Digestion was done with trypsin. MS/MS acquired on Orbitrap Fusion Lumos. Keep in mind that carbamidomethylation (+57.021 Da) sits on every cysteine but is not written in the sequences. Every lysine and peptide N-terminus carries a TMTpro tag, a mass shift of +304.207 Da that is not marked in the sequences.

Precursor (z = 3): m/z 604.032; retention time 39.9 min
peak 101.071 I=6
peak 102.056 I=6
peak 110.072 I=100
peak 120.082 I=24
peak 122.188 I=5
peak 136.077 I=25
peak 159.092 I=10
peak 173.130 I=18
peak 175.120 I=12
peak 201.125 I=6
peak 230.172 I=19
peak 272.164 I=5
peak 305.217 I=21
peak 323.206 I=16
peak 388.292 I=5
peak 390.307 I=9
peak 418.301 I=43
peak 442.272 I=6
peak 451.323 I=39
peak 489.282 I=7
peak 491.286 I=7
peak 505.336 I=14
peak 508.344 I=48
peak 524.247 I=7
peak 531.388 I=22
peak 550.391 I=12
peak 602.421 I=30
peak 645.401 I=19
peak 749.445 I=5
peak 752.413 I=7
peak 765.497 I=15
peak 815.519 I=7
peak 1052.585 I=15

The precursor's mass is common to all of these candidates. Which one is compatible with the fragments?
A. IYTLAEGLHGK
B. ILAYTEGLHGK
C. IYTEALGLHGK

Final answer: B, ILAYTEGLHGK. Matched b and y ions by option: 7 for A, 10 for B and 7 for C.

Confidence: 99%
Fragment assignments:
102.056 → Imm-E
110.072 → Imm-H
136.077 → Imm-Y
305.217 → whole tag
323.206 → y3^2
390.307 → a1
418.301 → b1
451.323 → y1
508.344 → y2
531.388 → b2
602.421 → b3
645.401 → y3
765.497 → b4
815.519 → y5
1052.585 → b7